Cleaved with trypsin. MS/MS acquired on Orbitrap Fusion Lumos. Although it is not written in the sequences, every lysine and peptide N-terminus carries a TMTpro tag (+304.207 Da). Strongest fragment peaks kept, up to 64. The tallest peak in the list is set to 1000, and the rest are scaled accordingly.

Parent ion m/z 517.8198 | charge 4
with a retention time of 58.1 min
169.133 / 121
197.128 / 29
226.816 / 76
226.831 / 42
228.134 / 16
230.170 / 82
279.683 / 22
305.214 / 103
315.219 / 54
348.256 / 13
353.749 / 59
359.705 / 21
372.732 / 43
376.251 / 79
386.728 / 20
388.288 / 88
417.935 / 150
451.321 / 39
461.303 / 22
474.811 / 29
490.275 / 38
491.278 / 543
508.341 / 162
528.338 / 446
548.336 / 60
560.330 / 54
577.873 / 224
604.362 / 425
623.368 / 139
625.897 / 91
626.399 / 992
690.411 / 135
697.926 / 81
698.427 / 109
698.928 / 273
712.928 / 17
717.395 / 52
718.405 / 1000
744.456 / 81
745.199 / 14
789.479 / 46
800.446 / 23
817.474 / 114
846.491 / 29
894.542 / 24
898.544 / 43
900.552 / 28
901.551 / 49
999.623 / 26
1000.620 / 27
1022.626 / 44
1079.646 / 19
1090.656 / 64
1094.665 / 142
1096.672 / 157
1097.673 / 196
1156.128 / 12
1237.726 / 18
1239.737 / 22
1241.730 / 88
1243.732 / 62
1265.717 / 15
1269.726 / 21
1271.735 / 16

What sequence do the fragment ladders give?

Precursor record: m/z 517.8198 | charge 4+ | neutral mass 2067.250 Da.

Stepping through the y ions from the C-terminus, beginning from water plus a proton (19.018):
y1 451.321: +432.303 = K(+304.21)
y2 508.341: +57.020 = G
y3 623.368: +115.027 = D
Remaining mass between the last y ion and MH+: 1444.89 = an unread stretch

Stepping through the b ions from the N-terminus, beginning from a proton (1.007):
b1 376.251: +375.244 = A with the terminal +304.21
b2 491.278: +115.027 = D
b3 604.362: +113.084 = L/I
b4 718.405: +114.043 = N
b5 817.474: +99.069 = V

Across the two ladders, b 817.474 to the complement of y 623.368: 628.42 = an unread stretch

From these steps alone: ADLNV[628.42]DGK. I and L are not distinguished.

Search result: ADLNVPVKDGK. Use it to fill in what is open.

PVK(tmtpro) accounts for the 628.42 gap (calc. 628.423).
Its calculated mass is 2067.251 Da, and the precursor gives 2067.250.

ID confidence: very strong
Assigned peaks: int. VP-CO 169.133, int. VP 197.128, int. LN 228.134, intact tag 305.214, a1 348.256, b1 376.251, y6^3 417.935, y1 451.321, b2 491.278, y2 508.341, y4^2 528.338, int. KD 548.336, y5^2 577.873, b3 604.362, y3 623.368, y6^2 626.399, a4 690.411, b4 718.405, int. PVKD 744.456, a5 789.479, b5-NH3 800.446, b5 817.474